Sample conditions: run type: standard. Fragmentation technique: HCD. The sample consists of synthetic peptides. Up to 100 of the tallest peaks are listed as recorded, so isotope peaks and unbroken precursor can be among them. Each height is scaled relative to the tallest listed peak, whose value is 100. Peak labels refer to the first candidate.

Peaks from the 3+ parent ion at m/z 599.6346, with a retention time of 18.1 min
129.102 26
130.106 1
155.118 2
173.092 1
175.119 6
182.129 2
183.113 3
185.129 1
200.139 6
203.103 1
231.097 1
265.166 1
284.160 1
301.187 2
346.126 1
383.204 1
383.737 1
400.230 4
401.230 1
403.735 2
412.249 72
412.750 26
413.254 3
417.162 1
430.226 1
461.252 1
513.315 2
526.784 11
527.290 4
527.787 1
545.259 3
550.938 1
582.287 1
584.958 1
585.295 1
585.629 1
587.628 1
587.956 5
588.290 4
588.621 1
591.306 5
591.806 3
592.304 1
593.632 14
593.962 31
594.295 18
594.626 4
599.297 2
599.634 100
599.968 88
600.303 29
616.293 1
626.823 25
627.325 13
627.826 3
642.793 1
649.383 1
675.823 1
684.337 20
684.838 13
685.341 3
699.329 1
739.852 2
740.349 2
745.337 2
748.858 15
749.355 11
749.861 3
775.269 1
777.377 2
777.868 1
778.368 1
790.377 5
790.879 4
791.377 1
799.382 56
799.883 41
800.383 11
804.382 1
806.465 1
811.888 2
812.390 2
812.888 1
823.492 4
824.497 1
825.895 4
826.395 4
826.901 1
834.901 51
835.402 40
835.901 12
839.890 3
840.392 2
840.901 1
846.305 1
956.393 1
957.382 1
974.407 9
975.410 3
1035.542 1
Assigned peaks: y1 = 175.119, y3 = 400.230, y4 = 513.315, y6++ = 383.737, y7 = 823.492, y7++ = 412.249, y10++ = 526.784, y11++ = 591.306, y12++ = 626.823, y13++ = 684.337, y14++ = 748.858, y15++ = 799.382, y16++ = 834.901, b2 = 200.139, b3 = 301.187, b4 = 430.226, b5 = 545.259, b6 = 616.293, b7 = 745.337, b10 = 974.407, b13++ = 642.793, b16++ = 811.888, y3-NH3 = 383.204, y7-NH3 = 806.465, y7-NH3++ = 403.735, y8-NH3++ = 461.252, y10-NH3 = 1035.542, y13-NH3++ = 675.823, y14-H2O++ = 739.852, y15-H2O++ = 790.377, y16-H2O++ = 825.895, b2-H2O = 182.129, b2-NH3 = 183.113, b3-NH3 = 284.160, b10-H2O = 956.393, b10-NH3 = 957.382, parent-H2O+++ = 593.632, parent-NH3+++ = 593.962, parent+++ = 599.634, AT internal = 173.092, TE-CO internal = 203.103, TE internal = 231.097, TED internal = 346.126, ATED internal = 417.162, y3 isotope = 401.230, y7++ isotope = 412.750, y7++ 2nd isotope = 413.254, y10++ isotope = 527.290, y10++ 2nd isotope = 527.787, y11++ isotope = 591.806, y11++ 2nd isotope = 592.304, parent-NH3+++ isotope = 594.295, parent-NH3+++ 2nd isotope = 594.626, parent+++ isotope = 599.968, parent+++ 2nd isotope = 600.303, y12++ isotope = 627.325, y12++ 2nd isotope = 627.826, y13++ isotope = 684.838, y13++ 2nd isotope = 685.341, y14-H2O++ isotope = 740.349, y14++ isotope = 749.355, y14++ 2nd isotope = 749.861, y15-H2O++ isotope = 790.879, y15-H2O++ 2nd isotope = 791.377, y15++ isotope = 799.883, y15++ 2nd isotope = 800.383, b16++ isotope = 812.390, b16++ 2nd isotope = 812.888, y7 isotope = 824.497, y16-H2O++ isotope = 826.395, y16-H2O++ 2nd isotope = 826.901, y16++ isotope = 835.402, y16++ 2nd isotope = 835.901, b10 isotope = 975.410
Best match: KATEDAEGGDGPRLPQR
Probability: 0.99
PTMs: none | Chemical formula: C73H121N25O28 | Calculated monoisotopic mass: 1795.8813 Da | Mass error: +0.4 ppm | Share of listed intensity explained: 93% | Backbone bonds with an ion: 12 of 16 | Residues the ladder does not order: G8-D10, P12-R13, P15-Q16